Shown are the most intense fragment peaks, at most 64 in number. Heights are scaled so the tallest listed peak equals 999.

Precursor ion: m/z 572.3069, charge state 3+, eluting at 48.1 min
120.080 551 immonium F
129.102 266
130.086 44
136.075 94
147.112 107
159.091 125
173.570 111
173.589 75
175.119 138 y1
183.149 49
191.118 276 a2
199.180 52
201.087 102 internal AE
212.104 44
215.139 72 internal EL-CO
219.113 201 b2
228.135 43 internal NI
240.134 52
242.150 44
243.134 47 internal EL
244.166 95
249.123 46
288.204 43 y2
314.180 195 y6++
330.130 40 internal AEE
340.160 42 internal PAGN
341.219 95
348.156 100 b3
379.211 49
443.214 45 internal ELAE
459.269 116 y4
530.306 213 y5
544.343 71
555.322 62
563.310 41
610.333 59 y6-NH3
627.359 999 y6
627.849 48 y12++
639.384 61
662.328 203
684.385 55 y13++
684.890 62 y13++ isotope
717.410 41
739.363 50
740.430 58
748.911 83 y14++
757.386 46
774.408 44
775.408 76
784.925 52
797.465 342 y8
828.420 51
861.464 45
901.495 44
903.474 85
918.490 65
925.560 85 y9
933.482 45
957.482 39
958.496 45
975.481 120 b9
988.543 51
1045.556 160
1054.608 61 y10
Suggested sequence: FAELAEEKGIPAGNIR - 99%
PTMs: none
Precursor mass error: -3.6 ppm
Bond coverage: 12 of 15
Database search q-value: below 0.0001
Protein's organism: Mus musculus
Residues whose order the peaks leave open: F1-A2, A5-E6, G13-N14

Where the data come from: Organism: Mus musculus. Protease: trypsin. MS2 spectra: HCD, acquired on Orbitrap Fusion ETD.